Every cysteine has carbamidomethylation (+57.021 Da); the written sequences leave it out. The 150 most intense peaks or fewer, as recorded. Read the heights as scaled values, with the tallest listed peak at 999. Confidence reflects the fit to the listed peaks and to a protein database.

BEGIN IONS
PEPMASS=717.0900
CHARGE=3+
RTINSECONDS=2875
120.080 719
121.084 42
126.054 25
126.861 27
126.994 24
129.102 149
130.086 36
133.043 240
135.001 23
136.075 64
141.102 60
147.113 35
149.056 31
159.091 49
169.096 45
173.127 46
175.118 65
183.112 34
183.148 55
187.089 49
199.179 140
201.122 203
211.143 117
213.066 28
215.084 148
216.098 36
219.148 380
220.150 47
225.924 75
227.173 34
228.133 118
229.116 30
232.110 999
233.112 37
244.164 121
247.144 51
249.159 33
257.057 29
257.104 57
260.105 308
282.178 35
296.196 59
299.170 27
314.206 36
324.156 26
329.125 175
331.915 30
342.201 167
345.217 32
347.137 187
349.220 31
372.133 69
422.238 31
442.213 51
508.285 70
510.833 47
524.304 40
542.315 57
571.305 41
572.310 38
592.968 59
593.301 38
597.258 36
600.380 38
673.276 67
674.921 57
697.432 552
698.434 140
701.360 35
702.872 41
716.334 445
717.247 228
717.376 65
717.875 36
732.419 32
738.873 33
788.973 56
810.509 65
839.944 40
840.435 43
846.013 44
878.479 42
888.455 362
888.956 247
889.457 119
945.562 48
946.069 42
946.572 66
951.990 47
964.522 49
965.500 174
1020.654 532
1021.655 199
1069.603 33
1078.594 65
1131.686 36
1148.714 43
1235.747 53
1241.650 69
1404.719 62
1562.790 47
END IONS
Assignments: y1 +K = 147.11 | y2 +P = 244.16 | y5 +SRL = 600.38 | y6 +P = 697.43 | y6²⁺ = 349.22 | y7 +L = 810.51 | y9 +PL = 1020.65 | y9²⁺ = 510.83 | y10 +Q = 1148.71 | y11 +S = 1235.75 | y12²⁺ +L = 674.92 | y13²⁺ +D = 732.42 | y14²⁺ +L = 788.97 | y17²⁺ +SLL = 945.56 | b2 +CV = 260.11 | b3 +S = 347.14 | y1-H2O = 129.10 | y1-NH3 = 130.09 | y10-NH3 = 1131.69 | b3-H2O = 329.13 | b4-H2O = 442.21 | a1 = 133.04 | a2 = 232.11 | internal SL-CO = 173.13 | internal SL-H2O = 183.11 | internal PL-CO = 183.15 | internal LL-CO = 199.18 | internal SL = 201.12 | internal PL = 211.14 | internal SQ = 216.10 | internal LL = 227.17 | internal LD = 229.12 | internal SLL-H2O = 296.20 | internal SLL = 314.21 | internal LLD = 342.20 | a2 M+1 = 233.11 | y6 M+1 = 698.43 | y17²⁺ M+1 = 946.07 | y17²⁺ M+2 = 946.57 | y9 M+1 = 1021.66
Possible peptides: {"CVSLLLDLSQPLLPSRLPK": "90%"}
Molecular formula: C97H169N25O27S
Matched intensity: 51%
Bond coverage: 13 of 18
Organism: Homo sapiens
Neutral mass: 2148.248 Da

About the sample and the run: The material is from Homo sapiens. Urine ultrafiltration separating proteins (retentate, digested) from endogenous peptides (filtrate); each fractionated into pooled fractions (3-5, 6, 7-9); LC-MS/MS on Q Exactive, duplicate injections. Experimental condition: material: urine; clinical group: healthy; extract: protein fraction (ultrafiltration retentate, digested); fraction: fraction 6; method: LC-MS/MS, Q Exactive. Peptides were fragmented with HCD.